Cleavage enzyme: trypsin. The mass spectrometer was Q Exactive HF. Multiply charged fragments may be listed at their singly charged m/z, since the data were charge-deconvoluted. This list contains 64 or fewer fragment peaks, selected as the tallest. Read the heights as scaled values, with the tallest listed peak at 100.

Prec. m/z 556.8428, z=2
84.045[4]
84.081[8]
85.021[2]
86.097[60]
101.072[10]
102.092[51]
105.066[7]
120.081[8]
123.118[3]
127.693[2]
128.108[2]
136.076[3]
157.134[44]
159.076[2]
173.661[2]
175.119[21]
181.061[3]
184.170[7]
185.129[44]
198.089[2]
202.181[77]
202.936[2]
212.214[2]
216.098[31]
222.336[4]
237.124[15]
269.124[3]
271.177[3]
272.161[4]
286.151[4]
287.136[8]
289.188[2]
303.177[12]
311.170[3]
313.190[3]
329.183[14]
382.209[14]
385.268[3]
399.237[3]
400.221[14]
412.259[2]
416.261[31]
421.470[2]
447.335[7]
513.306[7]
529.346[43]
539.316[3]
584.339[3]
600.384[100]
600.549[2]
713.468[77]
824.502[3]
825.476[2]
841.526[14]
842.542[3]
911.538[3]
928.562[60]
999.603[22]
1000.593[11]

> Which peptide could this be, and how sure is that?
IASQLAILQR (prob. 99%)

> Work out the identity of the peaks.
84.045 (Imm-Q-NH3), 86.097 (Imm-L/I), 101.072 (Imm-Q), 157.134 (a2+), 159.076 (int AS), 175.119 (y1+), 185.129 (b2+), 198.089 (int SQ-H2O), 216.098 (int SQ), 269.124 (int ASQ-H2O), 272.161 (b3+), 286.151 (y2-NH3+), 287.136 (int ASQ), 303.177 (y2+), 311.170 (int SQL-H2O), 313.190 (int QLA), 329.183 (int SQL), 382.209 (b4-H2O+), 399.237 (y3-NH3+), 400.221 (b4+), 416.261 (y3+), 513.306 (b5+), 529.346 (y4+), 584.339 (b6+), 600.384 (y5+), 713.468 (y6+), 824.502 (y7-NH3+), 841.526 (y7+), 911.538 (y8-NH3+), 928.562 (y8+), 999.603 (y9+)

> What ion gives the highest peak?
mz=600.384; ion=y5+; description=the last 5 residues (AILQR), charge 1+

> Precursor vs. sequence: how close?
The calculated m/z is 556.8429, so the error is -0.3 ppm.

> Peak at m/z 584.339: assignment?
Assignment for m/z 584.339: b6+, i.e. the first 6 residues (IASQLA), charge 1+.

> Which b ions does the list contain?
b2, b3, b4, b5 and b6.